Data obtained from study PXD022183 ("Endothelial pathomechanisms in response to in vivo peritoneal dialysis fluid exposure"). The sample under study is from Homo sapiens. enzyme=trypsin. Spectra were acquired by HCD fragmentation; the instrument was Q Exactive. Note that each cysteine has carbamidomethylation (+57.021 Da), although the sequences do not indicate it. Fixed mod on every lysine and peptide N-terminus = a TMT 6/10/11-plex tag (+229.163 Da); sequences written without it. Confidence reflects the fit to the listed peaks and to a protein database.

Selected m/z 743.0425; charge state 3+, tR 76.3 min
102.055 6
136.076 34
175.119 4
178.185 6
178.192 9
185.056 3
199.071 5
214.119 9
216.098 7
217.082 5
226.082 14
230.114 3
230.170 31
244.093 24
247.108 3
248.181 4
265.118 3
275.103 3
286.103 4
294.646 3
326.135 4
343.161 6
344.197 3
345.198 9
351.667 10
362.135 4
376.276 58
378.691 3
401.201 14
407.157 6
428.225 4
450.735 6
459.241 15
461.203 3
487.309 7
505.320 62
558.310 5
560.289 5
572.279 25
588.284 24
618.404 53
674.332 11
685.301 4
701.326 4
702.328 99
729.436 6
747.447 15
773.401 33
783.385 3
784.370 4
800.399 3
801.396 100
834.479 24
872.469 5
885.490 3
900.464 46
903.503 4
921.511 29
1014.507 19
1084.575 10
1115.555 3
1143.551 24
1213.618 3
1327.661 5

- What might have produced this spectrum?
  DNENVVNEYSSELEK
P(correct): 99%

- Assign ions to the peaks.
  Imm-E 102.055 | Imm-Y 136.076 | internal SE-H2O 199.071 | internal NV 214.119 | internal NE-CO 216.098 | internal SE 217.082 | internal NE-H2O 226.082 | intact tag 230.170 | internal NE 244.093 | internal ENV 343.161 | b1 345.198 | y1 376.276 | internal NEY 407.157 | b2 459.241 | y2-H2O 487.309 | y2 505.320 | a3 560.289 | b3 588.284 | y3 618.404 | a4 674.332 | b4-NH3 685.301 | b4 702.328 | y4-H2O 729.436 | y4 747.447 | a5 773.401 | b5-H2O 783.385 | b5-NH3 784.370 | b5 801.396 | y5 834.479 | a6 872.469 | b6 900.464 | y6-H2O 903.503 | y6 921.511 | b7 1014.507 | y7 1084.575 | a8 1115.555 | b8 1143.551 | y8 1213.618 | y9 1327.661